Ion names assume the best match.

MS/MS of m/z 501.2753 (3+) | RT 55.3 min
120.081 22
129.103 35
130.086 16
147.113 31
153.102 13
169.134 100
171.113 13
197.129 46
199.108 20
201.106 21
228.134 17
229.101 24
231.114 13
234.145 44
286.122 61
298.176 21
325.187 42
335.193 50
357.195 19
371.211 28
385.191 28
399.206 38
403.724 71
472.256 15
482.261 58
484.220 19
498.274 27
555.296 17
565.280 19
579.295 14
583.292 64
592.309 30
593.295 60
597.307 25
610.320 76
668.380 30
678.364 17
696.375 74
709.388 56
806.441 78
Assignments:
- 147.113: y1
- 234.145: y2
- 335.193: y3
- 482.261: y4
- 610.320: y5
- 709.388: y6
- 806.441: y7
- 403.724: y7^2
- 197.129: b2
- 298.176: b3
- 583.292: b6
- 696.375: b7
- 129.103: y1-H2O
- 130.086: y1-NH3
- 592.309: y5-H2O
- 593.295: y5-NH3
- 565.280: b6-H2O
- 678.364: b7-H2O
- 169.134: a2
- 555.296: a6
- 668.380: a7
- 171.113: internal GL
- 199.108: internal PT
- 201.106: internal PM-CO
- 228.134: internal VQ
- 229.101: internal PM
- 286.122: internal PMG
- 325.187: internal PVQ
- 399.206: internal PMGL
- 472.256: internal PVQF
- 484.220: internal PTPMG
- 597.307: internal PTPMGL
- 120.081: Imm-F
Suggested sequence: VPTPMGLPVQFTSK
Certainty: confident
PTMs: none; Calculated monoisotopic mass: 1500.8010 Da; Mass error: +2.0 ppm; Observed mass: 1500.804 Da

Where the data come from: Protein digestion was performed with trypsin. Fragmented by HCD.